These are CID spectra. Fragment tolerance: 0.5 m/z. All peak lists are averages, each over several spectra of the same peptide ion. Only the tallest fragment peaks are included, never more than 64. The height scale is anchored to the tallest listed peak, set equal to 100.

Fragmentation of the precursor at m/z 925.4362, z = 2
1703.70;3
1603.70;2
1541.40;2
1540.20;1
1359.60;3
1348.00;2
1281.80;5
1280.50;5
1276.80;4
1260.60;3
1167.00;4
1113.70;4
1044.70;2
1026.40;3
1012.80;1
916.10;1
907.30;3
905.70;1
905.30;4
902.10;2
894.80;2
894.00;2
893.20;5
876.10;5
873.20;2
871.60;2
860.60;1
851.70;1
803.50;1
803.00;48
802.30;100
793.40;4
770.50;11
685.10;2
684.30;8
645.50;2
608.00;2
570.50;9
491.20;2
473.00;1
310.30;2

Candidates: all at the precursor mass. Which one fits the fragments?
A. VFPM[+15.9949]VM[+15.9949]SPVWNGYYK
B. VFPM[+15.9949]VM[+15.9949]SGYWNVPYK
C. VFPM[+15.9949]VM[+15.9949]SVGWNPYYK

Select C (VFPM[+15.9949]VM[+15.9949]SVGWNPYYK). Ion types: b and y; matched: 12 for A, 12 for B and 16 for C.

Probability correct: 99%
Peak assignments: 802.30 -> y13++, 570.50 -> y4+, 684.30 -> y5+, 1280.50 -> b11+, 876.10 -> y14++, 1113.70 -> y9+, 793.40 -> y13-H2O++, 905.30 -> b8-H2O+, 1026.40 -> y8+, 1260.60 -> y10+, 1703.70 -> b14+, 1603.70 -> y13+, 491.20 -> b4+